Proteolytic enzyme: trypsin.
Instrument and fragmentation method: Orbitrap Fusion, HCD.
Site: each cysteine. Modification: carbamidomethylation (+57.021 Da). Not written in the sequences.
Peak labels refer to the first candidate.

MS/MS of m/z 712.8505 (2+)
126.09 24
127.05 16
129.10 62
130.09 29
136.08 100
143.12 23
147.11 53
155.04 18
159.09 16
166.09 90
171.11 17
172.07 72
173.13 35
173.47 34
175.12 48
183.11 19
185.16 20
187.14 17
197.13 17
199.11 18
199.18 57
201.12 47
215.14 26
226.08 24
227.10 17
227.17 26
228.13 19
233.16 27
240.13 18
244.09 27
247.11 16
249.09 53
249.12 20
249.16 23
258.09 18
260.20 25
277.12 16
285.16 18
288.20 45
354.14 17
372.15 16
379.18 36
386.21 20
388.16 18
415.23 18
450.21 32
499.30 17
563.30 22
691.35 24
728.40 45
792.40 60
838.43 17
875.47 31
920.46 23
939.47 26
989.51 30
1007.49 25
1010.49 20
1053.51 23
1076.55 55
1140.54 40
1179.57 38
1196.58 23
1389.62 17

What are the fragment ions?
172.07 is b2, 792.40 is y7, 1076.55 is y10-CH4SO, 175.12 is y1, 728.40 is y7-CH4SO, 1140.54 is y10, 379.18 is y3, 450.21 is y4, 875.47 is y8-CH4SO, 989.51 is y9-CH4SO, 939.47 is y8, 691.35 is y6, 1053.51 is y9, 563.30 is y5, 386.21 is y4-CH4SO, 285.16 is b3, 155.04 is b2-NH3, 499.30 is y5-CH4SO

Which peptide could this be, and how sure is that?
GNISNFTQLAGM(ox)R [very strong, 99%]

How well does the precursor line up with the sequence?
Calculated m/z: 712.8512; error: -0.9 ppm.

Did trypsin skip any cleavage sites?
Zero.